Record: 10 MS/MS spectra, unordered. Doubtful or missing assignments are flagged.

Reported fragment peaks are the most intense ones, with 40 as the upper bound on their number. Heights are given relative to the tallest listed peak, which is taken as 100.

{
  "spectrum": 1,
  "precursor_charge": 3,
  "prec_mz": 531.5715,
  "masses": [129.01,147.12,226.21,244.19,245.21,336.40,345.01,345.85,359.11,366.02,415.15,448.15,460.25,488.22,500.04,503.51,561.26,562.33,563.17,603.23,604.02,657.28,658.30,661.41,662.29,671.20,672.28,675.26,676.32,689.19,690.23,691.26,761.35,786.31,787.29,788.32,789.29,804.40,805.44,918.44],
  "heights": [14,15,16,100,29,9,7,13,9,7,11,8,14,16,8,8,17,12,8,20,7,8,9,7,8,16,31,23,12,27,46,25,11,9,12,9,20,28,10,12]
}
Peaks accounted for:
129.01: y1-H2O
147.12: y1
226.21: y2-H2O
244.19: y2
345.85: b6^2
359.11: y3 or b3
460.25: y4
488.22: b4
561.26: y5
603.23: b5
657.28: y6-H2O
658.30: y6-NH3
661.41: y12^2
662.29: a6
672.28: b6-H2O
675.26: y6 or b12^2
690.23: b6
691.26: b6 13C
789.29: b7
804.40: y7
805.44: y7 13C
918.44: b8
Proposed peptide: DRSEN(+0.98)SVENTTDPK [98%]
Modified residues: deamidation on N5 | Order not fixed by the main ion series: D1-R2, S3-E4, T11-D12

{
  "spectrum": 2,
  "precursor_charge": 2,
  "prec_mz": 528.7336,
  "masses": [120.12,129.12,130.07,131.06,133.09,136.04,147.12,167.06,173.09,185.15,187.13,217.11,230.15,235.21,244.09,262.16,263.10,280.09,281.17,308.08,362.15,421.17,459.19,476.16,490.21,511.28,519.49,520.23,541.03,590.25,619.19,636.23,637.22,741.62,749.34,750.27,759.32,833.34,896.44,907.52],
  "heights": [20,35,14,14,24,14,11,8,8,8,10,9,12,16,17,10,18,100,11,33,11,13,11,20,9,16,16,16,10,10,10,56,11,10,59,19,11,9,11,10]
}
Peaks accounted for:
120.12: imm(F)
129.12: y1-H2O
133.09: a1
147.12: y1
230.15: y2-H2O
280.09: a2
308.08: b2
362.15: y3
421.17: b3
459.19: y4-NH3
476.16: y4
619.19: y5-NH3
636.23: y5
637.22: y5 13C
749.34: y6
750.27: y6 13C
896.44: y7
Proposed peptide: C(+57.02)FIC(+57.02)NNTK [99%]
Modified residues: carbamidomethylation on C1 and carbamidomethylation on C4 | Order not fixed by the main ion series: N6-T7

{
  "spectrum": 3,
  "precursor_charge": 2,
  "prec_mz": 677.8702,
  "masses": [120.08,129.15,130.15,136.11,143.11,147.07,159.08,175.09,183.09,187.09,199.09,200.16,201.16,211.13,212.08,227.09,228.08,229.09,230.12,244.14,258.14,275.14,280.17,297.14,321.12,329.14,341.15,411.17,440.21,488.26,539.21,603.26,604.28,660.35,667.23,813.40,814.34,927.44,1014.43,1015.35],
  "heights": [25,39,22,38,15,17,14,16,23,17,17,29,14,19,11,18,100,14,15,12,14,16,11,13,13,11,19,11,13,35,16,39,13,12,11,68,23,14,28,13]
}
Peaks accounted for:
129.15: y1-H2O
147.07: y1
200.16: a2
211.13: b2-NH3
228.08: b2
258.14: y2-NH3
275.14: y2
341.15: b3
411.17: b4-NH3
488.26: y4
603.26: y5
604.28: y5 13C
813.40: y7
814.34: y7 13C
927.44: y8
1014.43: y9
1015.35: y9 13C
Proposed peptide: LNISNPLN(+0.98)NVQK [95%]
Modified residues: deamidation on N8 | Order not fixed by the main ion series: L1-N2, P6-L7, N9-V10

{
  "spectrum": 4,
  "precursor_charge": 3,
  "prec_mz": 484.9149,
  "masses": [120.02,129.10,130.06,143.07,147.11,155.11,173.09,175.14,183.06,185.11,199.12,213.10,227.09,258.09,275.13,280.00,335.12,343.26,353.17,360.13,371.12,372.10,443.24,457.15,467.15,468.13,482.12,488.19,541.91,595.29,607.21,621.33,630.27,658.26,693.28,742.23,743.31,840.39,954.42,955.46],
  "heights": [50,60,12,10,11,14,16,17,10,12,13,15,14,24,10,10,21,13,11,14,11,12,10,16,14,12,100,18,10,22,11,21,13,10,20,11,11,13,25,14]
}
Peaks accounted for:
120.02: imm(F)
173.09: a2
175.14: y1
183.06: b2-H2O
258.09: b3
335.12: y2
353.17: b4-H2O
371.12: b4
482.12: y3
541.91: y8^2
595.29: y4
742.23: y5
840.39: b8-H2O or y6-NH3
954.42: y7
955.46: y7 13C
Proposed peptide: EAGLKPDFIFC(+57.02)R [99%]
Modified residues: carbamidomethylation on C11 | Order not fixed by the main ion series: E1-G3, P6-D7

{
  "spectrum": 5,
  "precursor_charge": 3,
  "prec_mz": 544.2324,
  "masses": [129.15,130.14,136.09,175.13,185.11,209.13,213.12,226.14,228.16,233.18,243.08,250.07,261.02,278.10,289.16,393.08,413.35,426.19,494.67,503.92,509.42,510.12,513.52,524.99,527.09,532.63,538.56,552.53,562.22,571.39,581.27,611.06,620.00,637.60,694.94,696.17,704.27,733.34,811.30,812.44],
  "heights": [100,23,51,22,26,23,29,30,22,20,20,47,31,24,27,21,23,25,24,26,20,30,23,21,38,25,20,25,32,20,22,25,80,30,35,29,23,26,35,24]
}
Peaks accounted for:
136.09: imm(Y)
175.13: y1
250.07: a2
261.02: b2-NH3
278.10: b2
289.16: y2
393.08: b3
426.19: y3
562.22: y10-H2O^2
571.39: y10^2
620.00: y11^2
811.30: y7
Proposed peptide: NYDPDSQN(+0.98)GNVHNR [95%]
Modified residues: deamidation on N8 | Order not fixed by the main ion series: N1-Y2, D5-Q7, N8-V11

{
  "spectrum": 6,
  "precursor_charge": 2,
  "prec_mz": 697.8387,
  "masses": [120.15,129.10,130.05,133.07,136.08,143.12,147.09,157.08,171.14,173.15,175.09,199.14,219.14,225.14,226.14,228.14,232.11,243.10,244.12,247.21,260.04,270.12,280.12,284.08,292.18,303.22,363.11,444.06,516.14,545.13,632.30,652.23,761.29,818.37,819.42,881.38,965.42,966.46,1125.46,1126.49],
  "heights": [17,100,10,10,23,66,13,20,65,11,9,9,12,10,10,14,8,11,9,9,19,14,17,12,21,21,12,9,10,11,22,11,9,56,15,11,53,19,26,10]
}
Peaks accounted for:
120.15: imm(F)
143.12: a2
157.08: y1-H2O
171.14: b2
175.09: y1
270.12: b3
303.22: y2
545.13: y4
632.30: y5
761.29: y6
818.37: y7
819.42: y7 13C
965.42: y8
966.46: y8 13C
1125.46: y9
1126.49: y9 13C
Proposed peptide: AVVC(+57.02)FGESLEQR [99%]
Modified residues: carbamidomethylation on C4 | Order not fixed by the main ion series: A1-V2, L9-E10

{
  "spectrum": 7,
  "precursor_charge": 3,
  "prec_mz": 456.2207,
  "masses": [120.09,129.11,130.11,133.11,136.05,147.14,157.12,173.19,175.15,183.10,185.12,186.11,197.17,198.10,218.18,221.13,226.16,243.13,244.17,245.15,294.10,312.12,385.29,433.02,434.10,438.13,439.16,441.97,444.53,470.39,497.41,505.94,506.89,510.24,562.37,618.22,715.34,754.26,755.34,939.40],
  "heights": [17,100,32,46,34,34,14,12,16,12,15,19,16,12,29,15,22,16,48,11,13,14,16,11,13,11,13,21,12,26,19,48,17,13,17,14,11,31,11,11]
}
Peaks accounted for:
129.11: y1-H2O
136.05: imm(Y)
147.14: y1
218.18: y2
226.16: b2-H2O
244.17: b2
441.97: y7^2
470.39: y8^2
505.94: y9^2
510.24: y4
562.37: y10^2
754.26: y6
755.34: y6 13C
939.40: y8
Proposed peptide: N(+0.98)QLAGKDEYEAK [70%] or NQ(+0.98)LAGKDEYEAK [25%]
Positional isomers that this scan does not fully resolve.

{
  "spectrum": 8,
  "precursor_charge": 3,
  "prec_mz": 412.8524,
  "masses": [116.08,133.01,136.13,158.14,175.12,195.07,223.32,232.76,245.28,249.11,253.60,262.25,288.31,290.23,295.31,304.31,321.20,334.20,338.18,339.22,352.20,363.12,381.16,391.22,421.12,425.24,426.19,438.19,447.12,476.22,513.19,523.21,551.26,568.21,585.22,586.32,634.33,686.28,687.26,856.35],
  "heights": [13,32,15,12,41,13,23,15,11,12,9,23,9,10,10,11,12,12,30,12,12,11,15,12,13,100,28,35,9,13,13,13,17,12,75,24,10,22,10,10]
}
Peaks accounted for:
136.13: imm(Y)
158.14: y1-NH3
175.12: y1
321.20: y2-NH3
338.18: y2
363.12: b3-H2O
381.16: b3
391.22: y6-H2O^2
421.12: b4-NH3
425.24: y3
426.19: y3 13C
438.19: b4
551.26: b5
568.21: y4-NH3
585.22: y4
586.32: y4 13C
634.33: b6-H2O
686.28: y5
687.26: y5 13C
856.35: y7
Proposed peptide: NEHGITC(+57.02)SYR [99%]
Modified residues: carbamidomethylation on C7 | Order not fixed by the main ion series: N1-H3

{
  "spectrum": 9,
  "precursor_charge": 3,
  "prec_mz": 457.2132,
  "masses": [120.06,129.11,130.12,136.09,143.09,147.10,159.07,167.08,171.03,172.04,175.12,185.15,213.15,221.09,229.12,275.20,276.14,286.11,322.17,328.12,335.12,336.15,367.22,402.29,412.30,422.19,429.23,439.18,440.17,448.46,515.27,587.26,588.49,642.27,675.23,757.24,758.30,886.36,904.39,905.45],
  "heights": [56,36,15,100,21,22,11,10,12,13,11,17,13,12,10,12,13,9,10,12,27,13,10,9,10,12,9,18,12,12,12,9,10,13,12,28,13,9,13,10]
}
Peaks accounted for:
120.06: imm(F)
129.11: y1-H2O
136.09: imm(Y)
147.10: y1
221.09: b2
275.20: y2
322.17: y5^2
335.12: b3
422.19: y3
642.27: y5
757.24: y6 or a7
904.39: y7
905.45: y7 13C
Proposed peptide: YGNMFN(+0.98)GYFKK [99%]
Modified residues: deamidation on N6 | Order not fixed by the main ion series: Y1-G2, F5-N6, G7-Y8

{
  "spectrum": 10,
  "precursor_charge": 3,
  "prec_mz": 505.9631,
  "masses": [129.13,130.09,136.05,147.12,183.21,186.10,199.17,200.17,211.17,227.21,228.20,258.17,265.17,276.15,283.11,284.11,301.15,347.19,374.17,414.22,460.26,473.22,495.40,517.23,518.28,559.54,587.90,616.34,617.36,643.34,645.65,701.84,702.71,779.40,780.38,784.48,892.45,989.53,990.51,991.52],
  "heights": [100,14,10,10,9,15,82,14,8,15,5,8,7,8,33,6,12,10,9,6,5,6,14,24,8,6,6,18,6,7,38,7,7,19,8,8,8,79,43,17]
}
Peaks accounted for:
129.13: y1-H2O
136.05: imm(Y)
147.12: y1
199.17: a2
227.21: b2
258.17: y2-H2O
276.15: y2
347.19: y3
460.26: y4
495.40: y9^2
517.23: y5
518.28: y5 13C
559.54: y10^2
587.90: y11^2
616.34: y6
617.36: y6 13C
645.65: y12^2
701.84: y13^2
779.40: y7
780.38: y7 13C
892.45: y8
989.53: y9
990.51: y9 13C
Proposed peptide: IIN(+0.98)GKPLYVGLAEK [99%]
Modified residues: deamidation on N3 | Order not fixed by the main ion series: none

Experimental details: Organism of origin: Plasmodium berghei anka. Low-resolution MS/MS; allow 0.5 m/z on fragment masses.